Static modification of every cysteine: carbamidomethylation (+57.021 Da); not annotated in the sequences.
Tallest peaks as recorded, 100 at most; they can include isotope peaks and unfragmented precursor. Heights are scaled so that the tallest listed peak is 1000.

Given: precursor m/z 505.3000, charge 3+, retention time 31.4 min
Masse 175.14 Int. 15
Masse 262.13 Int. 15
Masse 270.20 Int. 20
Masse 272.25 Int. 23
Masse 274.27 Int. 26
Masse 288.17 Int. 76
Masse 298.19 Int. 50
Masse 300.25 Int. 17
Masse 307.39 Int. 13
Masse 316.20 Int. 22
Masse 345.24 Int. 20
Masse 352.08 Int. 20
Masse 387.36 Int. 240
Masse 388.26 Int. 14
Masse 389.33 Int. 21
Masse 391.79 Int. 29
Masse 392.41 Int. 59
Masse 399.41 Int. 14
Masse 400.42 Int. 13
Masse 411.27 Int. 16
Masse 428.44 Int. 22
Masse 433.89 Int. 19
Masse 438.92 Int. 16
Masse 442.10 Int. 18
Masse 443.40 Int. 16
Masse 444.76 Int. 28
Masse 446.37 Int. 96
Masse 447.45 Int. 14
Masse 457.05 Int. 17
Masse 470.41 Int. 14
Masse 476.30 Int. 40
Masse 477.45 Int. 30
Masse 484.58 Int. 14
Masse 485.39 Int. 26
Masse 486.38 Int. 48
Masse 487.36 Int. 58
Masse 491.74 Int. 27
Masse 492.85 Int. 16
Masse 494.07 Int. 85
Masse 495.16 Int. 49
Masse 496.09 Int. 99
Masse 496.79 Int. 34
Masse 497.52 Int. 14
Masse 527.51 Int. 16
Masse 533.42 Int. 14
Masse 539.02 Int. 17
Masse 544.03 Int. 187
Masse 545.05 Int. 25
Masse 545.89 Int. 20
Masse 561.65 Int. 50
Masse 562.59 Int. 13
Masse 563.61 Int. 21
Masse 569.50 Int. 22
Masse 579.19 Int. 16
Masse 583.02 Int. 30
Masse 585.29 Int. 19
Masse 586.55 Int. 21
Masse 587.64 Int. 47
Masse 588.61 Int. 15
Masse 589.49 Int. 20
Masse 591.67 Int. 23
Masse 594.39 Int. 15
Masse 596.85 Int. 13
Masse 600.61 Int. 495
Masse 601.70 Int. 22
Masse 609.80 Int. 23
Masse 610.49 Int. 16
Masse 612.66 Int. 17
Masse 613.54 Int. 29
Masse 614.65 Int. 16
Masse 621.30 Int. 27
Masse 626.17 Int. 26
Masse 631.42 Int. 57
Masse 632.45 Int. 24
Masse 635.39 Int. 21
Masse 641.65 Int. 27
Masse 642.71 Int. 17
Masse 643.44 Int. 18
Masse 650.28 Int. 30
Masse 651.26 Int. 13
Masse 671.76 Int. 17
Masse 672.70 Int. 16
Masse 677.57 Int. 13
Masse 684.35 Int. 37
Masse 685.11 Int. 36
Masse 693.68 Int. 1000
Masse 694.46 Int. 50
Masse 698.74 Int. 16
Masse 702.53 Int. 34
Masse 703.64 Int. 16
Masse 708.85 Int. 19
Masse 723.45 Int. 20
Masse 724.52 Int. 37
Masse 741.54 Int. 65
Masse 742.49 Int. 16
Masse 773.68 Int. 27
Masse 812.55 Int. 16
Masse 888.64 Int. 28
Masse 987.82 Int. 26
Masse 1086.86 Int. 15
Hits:
#1 KWLVVDAAGKTLGR (prob. 0.99)
Modifications: none
Molecular formula: C69H116N20O18
Monoisotopic mass: 1512.8776 Da
Precursor error: +0.3 ppm
Bond coverage: 10 of 13
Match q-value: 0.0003
From protein: Large ribosomal subunit protein uL13 (rplM, P70974)
Order not shown by the fragments: G9-K10, L12-R14
Ions assigned: 345.24 y3 | 446.37 y4 | 631.42 y6 | 702.53 y7 | 773.68 y8 | 387.36 y8^2 | 888.64 y9 | 494.07 y10^2 | 544.03 y11^2 | 600.61 y12^2 | 693.68 y13^2 | 741.54 b6 | 613.54 y6-H2O | 298.19 b2-NH3 | 724.52 b6-NH3 | 447.45 y4 iso1 | 614.65 y6-H2O iso1 | 632.45 y6 iso1 | 703.64 y7 iso1 | 742.49 b6 iso1

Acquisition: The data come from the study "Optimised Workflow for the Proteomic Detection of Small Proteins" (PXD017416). organism=Bacillus subtilis subsp. subtilis str. 168. Sample conditions: strain: 168 trp+; material: cells (intracellular proteins); extract: Arg-C digest; method: LTQ Orbitrap Elite, CID. Fragmentation mode: CID. Low-resolution MS/MS; allow 0.5 m/z on fragment masses.